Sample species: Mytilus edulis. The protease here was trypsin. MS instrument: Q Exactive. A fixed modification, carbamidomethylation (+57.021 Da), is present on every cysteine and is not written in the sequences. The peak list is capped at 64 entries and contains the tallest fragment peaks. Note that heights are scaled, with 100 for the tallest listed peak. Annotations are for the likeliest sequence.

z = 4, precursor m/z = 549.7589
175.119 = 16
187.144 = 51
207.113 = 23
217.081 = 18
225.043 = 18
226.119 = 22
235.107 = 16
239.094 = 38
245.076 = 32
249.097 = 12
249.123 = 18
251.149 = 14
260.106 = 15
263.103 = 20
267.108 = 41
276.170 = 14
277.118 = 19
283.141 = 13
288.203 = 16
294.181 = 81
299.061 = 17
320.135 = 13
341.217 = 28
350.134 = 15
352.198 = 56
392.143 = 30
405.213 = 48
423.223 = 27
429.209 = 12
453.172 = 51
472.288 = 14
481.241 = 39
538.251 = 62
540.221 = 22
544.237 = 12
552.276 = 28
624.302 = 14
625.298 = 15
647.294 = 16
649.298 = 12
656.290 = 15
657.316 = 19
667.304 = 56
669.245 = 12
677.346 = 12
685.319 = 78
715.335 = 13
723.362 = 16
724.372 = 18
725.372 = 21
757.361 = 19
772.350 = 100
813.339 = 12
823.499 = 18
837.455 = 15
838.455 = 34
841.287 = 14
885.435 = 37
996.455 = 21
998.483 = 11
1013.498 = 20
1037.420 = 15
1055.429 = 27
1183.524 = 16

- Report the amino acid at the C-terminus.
  Lysine, i.e. K.

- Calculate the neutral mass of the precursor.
  The m/z less the proton mass (1.00728), all multiplied by 4, is 2195.006 Da.

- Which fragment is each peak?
  y2 +FK at 294.181; y3 +E at 423.223; y4 +D at 538.251; y5 +F at 685.319; y6 +S at 772.350; y7 +I at 885.435; y8 +Q at 1013.498; y11++ +GDK at 657.316; b3 +TIH at 352.198; b4 +E at 481.241; b5 +A at 552.276; b6 +D at 667.304; b10 at 1055.429; b11 +K at 1183.524; b12++ +Q at 656.290; y2-H2O at 276.170; y3-H2O at 405.213; b6-H2O at 649.298; b10-H2O at 1037.420; b12-H2O++ at 647.294; a2 at 187.144; internal-SF-CO at 207.113; internal-DT at 217.081; internal-SF at 235.107; internal-DE at 245.076; internal-HE-H2O at 249.097; internal-EF-CO at 249.123; internal-IH at 251.149; internal-FD at 263.103; internal-HE at 267.108; internal-EF at 277.118; internal-SFD at 350.134; internal-FDE at 392.143; internal-GDKQ at 429.209; internal-HEAD at 453.172

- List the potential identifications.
  TIHEADTDGDKQISFDEFK
Conf.: 0.99

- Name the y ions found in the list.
  y2, y3, y4, y5, y6, y7, y8 and y11.

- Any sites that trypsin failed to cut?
  Yes, 1: after K11.